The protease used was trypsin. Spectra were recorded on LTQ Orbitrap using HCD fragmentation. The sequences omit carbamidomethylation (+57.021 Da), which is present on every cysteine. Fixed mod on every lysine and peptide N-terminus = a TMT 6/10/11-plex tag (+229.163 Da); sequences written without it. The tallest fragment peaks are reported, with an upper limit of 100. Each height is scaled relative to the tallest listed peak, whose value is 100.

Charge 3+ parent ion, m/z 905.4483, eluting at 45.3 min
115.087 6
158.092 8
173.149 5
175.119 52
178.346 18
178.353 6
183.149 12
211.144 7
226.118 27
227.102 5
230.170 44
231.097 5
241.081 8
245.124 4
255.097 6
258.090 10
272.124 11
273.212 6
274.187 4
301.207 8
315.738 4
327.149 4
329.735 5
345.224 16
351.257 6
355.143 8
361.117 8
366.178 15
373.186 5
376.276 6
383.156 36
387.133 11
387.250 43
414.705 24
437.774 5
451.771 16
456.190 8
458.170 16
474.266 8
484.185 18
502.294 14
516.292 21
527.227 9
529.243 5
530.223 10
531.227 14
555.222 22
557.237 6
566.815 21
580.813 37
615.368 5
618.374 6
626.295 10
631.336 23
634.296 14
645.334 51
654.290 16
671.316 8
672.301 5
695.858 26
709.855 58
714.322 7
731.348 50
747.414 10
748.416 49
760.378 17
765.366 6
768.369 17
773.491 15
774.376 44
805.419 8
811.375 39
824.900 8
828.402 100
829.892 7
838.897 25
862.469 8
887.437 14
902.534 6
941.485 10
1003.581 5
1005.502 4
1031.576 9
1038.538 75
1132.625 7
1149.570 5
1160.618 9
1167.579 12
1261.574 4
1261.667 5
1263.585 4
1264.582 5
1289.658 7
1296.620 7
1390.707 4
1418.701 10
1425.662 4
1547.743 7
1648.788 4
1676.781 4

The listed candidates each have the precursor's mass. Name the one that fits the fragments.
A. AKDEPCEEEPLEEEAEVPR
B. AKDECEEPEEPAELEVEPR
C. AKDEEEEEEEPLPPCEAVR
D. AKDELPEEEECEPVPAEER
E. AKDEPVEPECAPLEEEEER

Answer: C, AKDEEEEEEEPLPPCEAVR. A count of matched b and y ions gives 7 for A, 7 for B, 32 for C, 7 for D and 7 for E.

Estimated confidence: confident
Matched peaks: 828.40 = y7, 1038.54 = y9, 709.86 = b8++, 175.12 = y1, 645.33 = b7++, 731.35 = y6, 774.38 = b9++, 230.17 = tag ion, 387.25 = b3++, 811.38 = y7-NH3, 580.81 = b6++, 838.90 = b10++, 414.71 = y7++, 555.22 = int(PPCEA), 516.29 = b5++, 484.19 = int(PPCE), 458.17 = int(PCEA), 654.29 = int(PPCEAV), 345.22 = y3, 451.77 = b4++, 773.49 = b3, 366.18 = y6++, 634.30 = y5, 183.15 = int(PL-CO), 1167.58 = y10, 387.13 = int(PCE), 941.49 = y8, 1418.70 = b8, 258.09 = int(PC), 1160.62 = b6, 1031.58 = b5, 355.14 = int(PPC), 158.09 = y1-NH3, 474.27 = y4, 301.21 = b1, 361.12 = int(CEA), 211.14 = int(PL), 1547.74 = b9, 1296.62 = y11, 1289.66 = b7, 829.89 = b10-H2O++, 714.32 = y6-NH3, 1132.63 = a6, 902.53 = b4, 557.24 = int(PCEAV), 765.37 = b9-H2O++, 273.21 = a1, 1003.58 = a5, 1261.67 = a7, 329.74 = b2++, 1149.57 = y10-H2O, 227.10 = int(EP), 1676.78 = b10, 1425.66 = y12, 1648.79 = a10, 1390.71 = a8, 274.19 = y2